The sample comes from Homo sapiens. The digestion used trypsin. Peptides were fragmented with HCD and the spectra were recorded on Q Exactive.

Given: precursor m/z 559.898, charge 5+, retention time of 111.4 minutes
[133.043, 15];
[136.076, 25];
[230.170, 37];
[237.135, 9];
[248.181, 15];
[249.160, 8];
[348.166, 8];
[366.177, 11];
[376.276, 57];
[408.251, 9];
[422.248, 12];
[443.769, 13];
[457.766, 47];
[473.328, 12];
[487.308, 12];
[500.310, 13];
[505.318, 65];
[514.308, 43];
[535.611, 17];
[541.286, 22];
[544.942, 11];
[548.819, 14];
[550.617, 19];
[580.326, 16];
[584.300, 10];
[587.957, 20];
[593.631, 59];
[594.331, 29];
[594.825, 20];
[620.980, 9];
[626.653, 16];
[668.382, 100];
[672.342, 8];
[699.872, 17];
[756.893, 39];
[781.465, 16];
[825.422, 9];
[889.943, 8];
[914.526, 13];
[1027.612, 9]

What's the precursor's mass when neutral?
2794.454 Da; that is (m/z − 1.00728) times 5.

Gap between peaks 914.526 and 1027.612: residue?
Observed difference: 113.086. Matching residue: leucine or isoleucine (L/I). Residue mass: 113.084.

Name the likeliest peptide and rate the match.
(+229.16)-DRTQIAIC(+57.02)PNNHEVHIYEK(+229.16) (confidence 0.99)

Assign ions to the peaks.
133.043 imm C(cam)
136.076 imm Y
230.170 whole tag
237.135 int VH
348.166 int HEV-H2O
366.177 int HEV
376.276 y1
422.248 b5(2+)
457.766 b6(2+)
487.308 y2-H2O
505.318 y2
514.308 b7(2+)
550.617 b12(3+)
593.631 b13(3+)
626.653 b14(3+)
668.382 y3
672.342 b15(3+)
699.872 b10(2+)
756.893 b11(2+)
781.465 y4
825.422 b12(2+)
889.943 b13(2+)
914.526 b6
1027.612 b7

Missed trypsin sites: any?
Missed cleavage count: 1; located after R2.

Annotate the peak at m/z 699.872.
The ion observed at m/z 699.872 is b10(2+). It represents the first 10 residues (DRTQIAICPN), charge 2+.

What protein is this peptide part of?
Actin-related protein 2/3 complex subunit 1B (ARPC1B, O15143), residues 19 to 37.

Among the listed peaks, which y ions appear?
y1, y2, y3 and y4.